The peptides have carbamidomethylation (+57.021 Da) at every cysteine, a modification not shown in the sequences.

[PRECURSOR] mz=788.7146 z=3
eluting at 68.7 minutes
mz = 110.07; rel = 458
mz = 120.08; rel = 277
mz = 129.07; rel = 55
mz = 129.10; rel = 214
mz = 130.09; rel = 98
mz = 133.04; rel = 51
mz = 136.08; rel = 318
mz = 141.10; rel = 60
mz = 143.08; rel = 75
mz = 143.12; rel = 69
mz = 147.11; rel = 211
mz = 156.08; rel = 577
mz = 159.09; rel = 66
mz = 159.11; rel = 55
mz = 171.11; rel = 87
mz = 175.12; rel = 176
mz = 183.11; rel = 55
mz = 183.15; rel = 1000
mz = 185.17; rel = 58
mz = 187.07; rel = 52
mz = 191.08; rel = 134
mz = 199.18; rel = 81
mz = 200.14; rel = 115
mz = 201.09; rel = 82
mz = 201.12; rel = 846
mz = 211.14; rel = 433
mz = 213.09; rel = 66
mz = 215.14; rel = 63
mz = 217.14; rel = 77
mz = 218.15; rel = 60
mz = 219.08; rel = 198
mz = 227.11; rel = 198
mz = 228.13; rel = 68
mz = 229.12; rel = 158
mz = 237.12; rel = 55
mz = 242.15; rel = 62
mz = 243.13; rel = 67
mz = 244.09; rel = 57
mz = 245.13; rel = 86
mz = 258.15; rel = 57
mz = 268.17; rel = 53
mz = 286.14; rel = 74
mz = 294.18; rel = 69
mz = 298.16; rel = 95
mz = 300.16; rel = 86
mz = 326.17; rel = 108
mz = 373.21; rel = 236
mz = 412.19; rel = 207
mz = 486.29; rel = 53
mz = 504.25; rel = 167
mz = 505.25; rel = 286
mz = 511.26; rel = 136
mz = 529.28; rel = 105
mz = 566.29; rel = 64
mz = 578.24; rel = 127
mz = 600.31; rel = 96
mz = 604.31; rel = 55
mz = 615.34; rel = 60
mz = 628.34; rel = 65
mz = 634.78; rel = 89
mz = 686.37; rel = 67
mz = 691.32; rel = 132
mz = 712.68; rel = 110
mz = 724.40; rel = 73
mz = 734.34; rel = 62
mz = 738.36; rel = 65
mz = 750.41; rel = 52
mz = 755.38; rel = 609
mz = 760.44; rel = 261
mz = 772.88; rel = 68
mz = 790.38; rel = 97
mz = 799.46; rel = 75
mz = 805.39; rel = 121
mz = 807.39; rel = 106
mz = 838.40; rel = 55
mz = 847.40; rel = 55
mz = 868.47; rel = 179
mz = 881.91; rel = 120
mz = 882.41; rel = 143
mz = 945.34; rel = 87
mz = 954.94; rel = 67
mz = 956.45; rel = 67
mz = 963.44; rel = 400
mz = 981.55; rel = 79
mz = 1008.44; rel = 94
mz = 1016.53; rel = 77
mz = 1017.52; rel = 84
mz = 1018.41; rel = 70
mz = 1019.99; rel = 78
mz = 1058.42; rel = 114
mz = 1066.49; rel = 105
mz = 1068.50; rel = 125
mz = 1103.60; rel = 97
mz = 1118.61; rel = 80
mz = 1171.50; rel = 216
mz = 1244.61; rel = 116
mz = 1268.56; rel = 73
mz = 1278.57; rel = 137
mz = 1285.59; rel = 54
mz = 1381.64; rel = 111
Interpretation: DIPIYSMCEHHLLPFVGQAH
Probability: 0.99
Alternatives: none close
Modified residues: only the fixed ones; Chemical formula: C107H158N28O29S2; Precursor mass error: +1.2 ppm; Intensity explained: 42%; Backbone bonds with an ion: 15 of 19; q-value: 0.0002; Protein: GTP cyclohydrolase 1 (folE, A0A857DJC2); Protein's organism: Dehalobacter restrictus; Neutral mass: 2363.122 Da
Peak assignments: a2 201.12; y7 755.38; y1 156.08; H immonium 110.07; y16 2+ 963.44; Y immonium 136.08; F immonium 120.08; y4 412.19; y2 227.11; y8 868.47; b2 229.12; y15 2+ isotope 882.41; y5 511.26; y18 2+ 1068.50; b13 2+ 805.39; y15 2+ 881.91; y18 3+ 712.68; b3 326.17; PFVGQ internal 529.28; PFVGQA internal 600.31; y10 1118.61; y9 981.55; y17 2+ 1019.99; y13 2+ 772.88; y16-NH3 2+ 954.94; y7-NH3 738.36; y11 2+ 628.34; y14 2+ 838.40; C(cam) immonium 133.04

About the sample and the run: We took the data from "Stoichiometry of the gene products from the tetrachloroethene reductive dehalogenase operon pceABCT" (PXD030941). The sample comes from Dehalobacter restrictus. Protein cleavage by trypsin. Note that the data were acquired on Orbitrap Exploris 480 with HCD fragmentation.